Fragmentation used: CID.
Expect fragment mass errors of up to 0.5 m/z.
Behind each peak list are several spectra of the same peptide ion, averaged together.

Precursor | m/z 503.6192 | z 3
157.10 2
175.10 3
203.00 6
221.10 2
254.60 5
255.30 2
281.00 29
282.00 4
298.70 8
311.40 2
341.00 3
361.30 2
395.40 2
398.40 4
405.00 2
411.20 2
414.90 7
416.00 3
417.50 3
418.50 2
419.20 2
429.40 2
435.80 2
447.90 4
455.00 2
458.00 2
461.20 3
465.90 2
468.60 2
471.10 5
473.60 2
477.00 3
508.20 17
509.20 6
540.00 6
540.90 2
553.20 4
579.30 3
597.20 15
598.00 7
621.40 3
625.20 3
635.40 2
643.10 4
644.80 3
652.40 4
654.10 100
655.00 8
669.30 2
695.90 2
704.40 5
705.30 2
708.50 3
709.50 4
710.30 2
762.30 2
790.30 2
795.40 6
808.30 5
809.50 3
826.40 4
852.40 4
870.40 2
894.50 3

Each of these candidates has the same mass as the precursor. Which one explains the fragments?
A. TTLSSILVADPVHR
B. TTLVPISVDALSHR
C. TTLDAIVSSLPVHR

Choose C, TTLDAIVSSLPVHR. How many b and y ions match? 8 for A, 7 for B and 16 for C.

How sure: high, 99%
Assigned peaks:
- 203.00: b2
- 298.70: y8+++
- 447.90: y8++
- 508.20: y4
- 509.20: y4 isotope
- 597.20: b6-H2O or y11++
- 621.40: y5
- 654.10: y12++
- 704.40: y13++
- 795.40: y7
- 894.50: y8